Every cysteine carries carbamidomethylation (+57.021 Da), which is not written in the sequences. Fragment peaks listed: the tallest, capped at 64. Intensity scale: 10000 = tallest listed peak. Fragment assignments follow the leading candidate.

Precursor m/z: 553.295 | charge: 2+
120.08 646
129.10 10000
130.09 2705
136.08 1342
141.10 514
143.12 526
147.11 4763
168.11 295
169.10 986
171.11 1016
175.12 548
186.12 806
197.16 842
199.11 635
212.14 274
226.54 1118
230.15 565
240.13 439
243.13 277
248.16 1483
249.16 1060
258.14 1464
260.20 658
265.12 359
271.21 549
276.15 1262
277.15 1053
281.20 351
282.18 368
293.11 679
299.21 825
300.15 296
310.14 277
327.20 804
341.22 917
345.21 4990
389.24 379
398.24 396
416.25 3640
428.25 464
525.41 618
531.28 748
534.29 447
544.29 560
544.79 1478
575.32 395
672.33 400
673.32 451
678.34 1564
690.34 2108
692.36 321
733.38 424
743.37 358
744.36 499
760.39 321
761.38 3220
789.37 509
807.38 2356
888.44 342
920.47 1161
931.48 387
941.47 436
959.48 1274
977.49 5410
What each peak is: 120.08 [F immonium], 129.10 [y1-H2O], 130.09 [y1-NH3], 143.12 [int(GI-CO)], 147.11 [y1], 168.11 [b2-H2O], 169.10 [b2-NH3], 171.11 [int(GI)], 186.12 [b2], 199.11 [int(PT)], 230.15 [y2-H2O], 243.13 [int(IE)], 248.16 [y2], 271.21 [a3], 281.20 [b3-H2O], 282.18 [b3-NH3], 299.21 [b3], 300.15 [int(GIE)], 327.20 [y3-H2O], 345.21 [y3], 398.24 [y4-H2O], 416.25 [y4], 428.25 [b4], 531.28 [y5], 544.29 [prec-H2O 2+], 544.79 [prec-NH3 2+], 575.32 [b5], 672.33 [b6-H2O], 673.32 [b6-NH3], 678.34 [y6], 690.34 [b6], 733.38 [a7], 743.37 [b7-H2O], 744.36 [b7-NH3], 761.38 [b7], 789.37 [y7-H2O], 807.38 [y7], 920.47 [y8], 931.48 [a9], 941.47 [b9-H2O], 959.48 [b9], 977.49 [y9]
Top candidate: KGIEFDAPTK 90%
PTMs: none | Molecular formula: C50H80N12O16 | Explained intensity: 80% | Cleavages seen: 9 of 9 | Protein match: Galactokinase (Ferpe_0844, H9UBR7) | Protein's organism: Fervidobacterium pennivorans | Precursor neutral mass: 1104.575 Da | Stretches of unproven order: none

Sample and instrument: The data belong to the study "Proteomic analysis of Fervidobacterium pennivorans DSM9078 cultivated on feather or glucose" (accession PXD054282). The origin of the sample is Fervidobacterium pennivorans DSM 9078. The protease used was trypsin. MS used: Orbitrap Exploris 480.